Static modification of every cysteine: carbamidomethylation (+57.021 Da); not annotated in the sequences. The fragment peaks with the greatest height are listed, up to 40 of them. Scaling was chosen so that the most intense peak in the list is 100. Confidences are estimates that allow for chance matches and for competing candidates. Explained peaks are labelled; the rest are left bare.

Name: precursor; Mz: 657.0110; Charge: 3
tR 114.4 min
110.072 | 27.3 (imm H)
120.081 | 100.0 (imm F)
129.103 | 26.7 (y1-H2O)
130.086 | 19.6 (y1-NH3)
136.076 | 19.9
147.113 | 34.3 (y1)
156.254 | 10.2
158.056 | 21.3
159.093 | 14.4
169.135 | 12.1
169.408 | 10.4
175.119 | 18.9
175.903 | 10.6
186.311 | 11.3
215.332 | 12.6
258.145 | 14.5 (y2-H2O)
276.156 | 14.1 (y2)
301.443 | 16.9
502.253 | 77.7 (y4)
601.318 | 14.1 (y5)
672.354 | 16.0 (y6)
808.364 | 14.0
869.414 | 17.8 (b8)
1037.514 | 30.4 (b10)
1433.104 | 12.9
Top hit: VSVHLMDSPAFLAVPEEK (confidence 0.90)
Modifications: none; Share of listed intensity explained: 68%

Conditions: Organism(s): Sus scrofa domesticus. enzyme=trypsin. Instrument: Q Exactive HF; fragmentation: HCD.